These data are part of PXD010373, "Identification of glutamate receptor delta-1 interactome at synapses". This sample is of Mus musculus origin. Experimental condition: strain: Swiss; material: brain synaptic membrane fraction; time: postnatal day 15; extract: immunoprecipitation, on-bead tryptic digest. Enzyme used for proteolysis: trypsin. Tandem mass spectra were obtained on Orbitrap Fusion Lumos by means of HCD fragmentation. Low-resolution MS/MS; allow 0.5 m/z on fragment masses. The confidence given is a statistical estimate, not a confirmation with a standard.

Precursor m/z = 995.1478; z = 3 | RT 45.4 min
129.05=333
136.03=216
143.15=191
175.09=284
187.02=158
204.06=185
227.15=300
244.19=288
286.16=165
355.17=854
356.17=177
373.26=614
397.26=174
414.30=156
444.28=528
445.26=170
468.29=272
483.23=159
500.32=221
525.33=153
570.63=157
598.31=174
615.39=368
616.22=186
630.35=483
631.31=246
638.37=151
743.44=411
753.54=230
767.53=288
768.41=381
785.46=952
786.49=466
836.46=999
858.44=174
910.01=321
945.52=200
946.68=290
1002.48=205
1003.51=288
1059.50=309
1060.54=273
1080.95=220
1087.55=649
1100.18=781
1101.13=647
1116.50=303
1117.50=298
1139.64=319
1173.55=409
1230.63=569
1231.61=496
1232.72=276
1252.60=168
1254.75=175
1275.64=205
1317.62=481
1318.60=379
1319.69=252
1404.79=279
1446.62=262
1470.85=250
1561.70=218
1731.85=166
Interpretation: GIDKTNGVPEQIGLDESGGGGGSDLGEAPTR [very strong, 99%]
Modified residues: none; Calculated monoisotopic mass: 2982.4167 Da; Precursor error: +1.6 ppm; Share of listed intensity explained: 53%; Cleavages seen: 20 of 30; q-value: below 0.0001; Organism: Mus musculus; Precursor neutral mass: 2982.422 Da
Annotated peaks: b8 785.46, y23^2+ 1100.18, y3 373.26, y14 1230.63, y4 444.28, y14 isotope 1231.61, y6 630.35, y15 1317.62, b8 isotope 786.49, y7 743.44, y13 1173.55, b8-NH3 768.41, y15 isotope 1318.60, b11 1139.64, y11 1059.50, y12 1116.50, y1 175.09, b14-H2O 1404.79, y16 1446.62, y6 isotope 631.31, y17 1561.70, y10 1002.48, y9 945.52, a2 143.15, y8 858.44, b4-NH3 397.26, y4 isotope 445.26, b12 1252.60, y19 1731.85, b3 286.16, b11^2+ 570.63, b4 414.30